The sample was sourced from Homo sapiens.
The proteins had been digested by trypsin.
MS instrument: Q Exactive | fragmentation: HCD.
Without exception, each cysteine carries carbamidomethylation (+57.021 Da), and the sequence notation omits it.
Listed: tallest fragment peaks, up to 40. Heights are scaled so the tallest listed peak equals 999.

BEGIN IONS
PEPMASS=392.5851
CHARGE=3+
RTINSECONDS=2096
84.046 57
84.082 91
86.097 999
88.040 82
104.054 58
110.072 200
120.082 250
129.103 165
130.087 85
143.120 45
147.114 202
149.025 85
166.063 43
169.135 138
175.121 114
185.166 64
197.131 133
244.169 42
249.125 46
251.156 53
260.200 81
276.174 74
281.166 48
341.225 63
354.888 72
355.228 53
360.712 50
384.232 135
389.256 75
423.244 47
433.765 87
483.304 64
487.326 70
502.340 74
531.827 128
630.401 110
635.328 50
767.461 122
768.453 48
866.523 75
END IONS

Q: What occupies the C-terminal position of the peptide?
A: Arginine, i.e. R.

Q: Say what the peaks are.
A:
ion	m/z
y1+	175.121
y2+	276.174
y3+	389.256
y4+	502.340
y5+	630.401
y6+	767.461
y6++	384.232
y7+	866.523
y7++	433.765
y8++	483.304
y9++	531.827
y9+++	354.888
int(PV-CO)	169.135
int(PV)	197.131
immonium Q-NH3	84.046
immonium L/I	86.097
immonium H	110.072

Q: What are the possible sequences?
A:
1. IPVVHQLLTR	99%